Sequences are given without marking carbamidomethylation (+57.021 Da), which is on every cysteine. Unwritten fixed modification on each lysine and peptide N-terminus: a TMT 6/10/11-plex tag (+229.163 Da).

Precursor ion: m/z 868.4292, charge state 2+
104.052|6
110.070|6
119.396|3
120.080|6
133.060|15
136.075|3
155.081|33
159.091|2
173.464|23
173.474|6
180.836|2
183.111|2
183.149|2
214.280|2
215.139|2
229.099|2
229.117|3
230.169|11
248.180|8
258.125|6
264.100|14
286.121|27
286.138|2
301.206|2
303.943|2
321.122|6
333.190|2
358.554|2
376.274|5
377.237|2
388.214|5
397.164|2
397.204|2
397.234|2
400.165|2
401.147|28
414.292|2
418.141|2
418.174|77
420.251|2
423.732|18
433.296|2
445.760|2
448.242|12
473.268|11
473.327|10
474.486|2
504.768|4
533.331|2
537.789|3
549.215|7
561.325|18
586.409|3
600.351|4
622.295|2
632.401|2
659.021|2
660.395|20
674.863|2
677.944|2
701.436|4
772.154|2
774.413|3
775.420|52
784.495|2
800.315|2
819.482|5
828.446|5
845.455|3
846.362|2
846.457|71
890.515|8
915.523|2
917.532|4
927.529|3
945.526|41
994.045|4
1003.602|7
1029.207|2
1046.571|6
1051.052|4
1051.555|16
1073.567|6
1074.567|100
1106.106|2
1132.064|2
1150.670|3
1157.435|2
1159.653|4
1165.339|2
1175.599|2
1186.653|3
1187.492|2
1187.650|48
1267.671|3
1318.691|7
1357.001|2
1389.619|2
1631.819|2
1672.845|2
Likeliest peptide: SMIVDAVELMPGMN [90%]
Mods: only the fixed ones | Elemental formula: C71[13C]4H127N16[15N]O23S3 | Calculated monoisotopic mass: 1734.8557 Da | Explained intensity: 69% | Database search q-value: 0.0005 | From protein: Uncharacterized protein (CTHT_0060050, G0SEX6) | Position in protein: 403-416 | Measured neutral mass: 1734.844 Da | Residues whose order the peaks leave open: S1-M2
Labelled peaks: 104.05 is imm(M); 133.06 is y(1)+; 155.08 is internal PG; 229.10 is internal MP; 229.12 is internal VE; 230.17 is whole tag; 264.10 is y(2)+; 286.12 is internal MPG; 286.14 is internal VDA; 321.12 is y(3)+; 400.17 is y(4)-H2O+; 401.15 is y(4)-NH3+; 418.17 is y(4)+; 420.25 is a(2)+; 448.24 is b(2)+; 533.33 is a(3)+; 549.22 is y(5)+; 561.33 is b(3)+; 632.40 is a(4)+; 660.40 is b(4)+; 775.42 is b(5)+; 828.45 is b(6)-H2O+; 846.46 is b(6)+; 917.53 is a(7)+; 945.53 is b(7)+; 1046.57 is a(8)+; 1074.57 is b(8)+; 1159.65 is a(9)+; 1187.65 is b(9)+; 1318.69 is b(10)+

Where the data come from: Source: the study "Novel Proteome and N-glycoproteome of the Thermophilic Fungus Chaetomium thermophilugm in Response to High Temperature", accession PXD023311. Sampled organism(s): Thermochaetoides thermophila. Conditions of this sample: strain: CGMCC 3.17990; material: mycelium; medium: CCM medium; time: 3 days growth; temperature: 30, 50 and 55 °C mixed in one TMT set; fraction: 2. Cleaved with trypsin. Which instrument and fragmentation? Q Exactive Plus and HCD.